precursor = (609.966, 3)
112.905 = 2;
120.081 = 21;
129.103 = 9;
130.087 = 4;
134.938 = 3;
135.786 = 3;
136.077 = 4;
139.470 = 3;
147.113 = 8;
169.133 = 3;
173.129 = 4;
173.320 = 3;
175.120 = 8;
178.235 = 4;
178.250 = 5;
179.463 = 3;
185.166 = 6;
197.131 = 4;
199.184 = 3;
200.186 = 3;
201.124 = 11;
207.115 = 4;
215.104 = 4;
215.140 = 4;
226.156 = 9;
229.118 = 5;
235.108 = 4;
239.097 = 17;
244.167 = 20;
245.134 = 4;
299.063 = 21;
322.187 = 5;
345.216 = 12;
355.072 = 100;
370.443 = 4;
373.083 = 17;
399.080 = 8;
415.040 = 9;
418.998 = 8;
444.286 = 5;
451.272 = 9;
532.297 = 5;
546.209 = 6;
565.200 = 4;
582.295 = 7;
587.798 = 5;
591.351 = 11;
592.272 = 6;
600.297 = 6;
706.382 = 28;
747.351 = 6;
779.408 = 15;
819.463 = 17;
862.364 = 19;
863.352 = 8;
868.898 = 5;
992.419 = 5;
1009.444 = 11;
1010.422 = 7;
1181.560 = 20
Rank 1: KPTADSM(ox)DFLDFVTPK
Confidence: 0.99
Modifications: oxidation on M7; Elemental formula: C82H126N18O27S; Calculated mass: 1826.8761 Da; Intensity explained: 33%; Cleavages seen: 10 of 15; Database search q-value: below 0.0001; Precursor neutral mass: 1826.876 Da; Residues whose order the peaks leave open: K1-P2, T3-S6, M7-D8
Peak identities:
mz,ion
120.081,imm(F)
129.103,y1-H2O
130.087,y1-NH3
147.113,y1
226.156,b2
244.167,y2
345.216,y3
444.286,y4
582.295,b6-H2O
591.351,y5
600.297,b6
706.382,y6
819.463,y7
862.364,b8
992.419,b9-NH3
1009.444,b9

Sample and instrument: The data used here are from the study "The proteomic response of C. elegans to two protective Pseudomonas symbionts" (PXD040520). The sample was obtained from Caenorhabditis elegans. Recorded for this sample: material: whole body; genotype: wild type; treatment: Escherichia coli OP50 (control); time: 12 h post L4 (young adult); medium: peptone-free medium plates. Proteolysis: trypsin. Acquired on Orbitrap Fusion Lumos with HCD.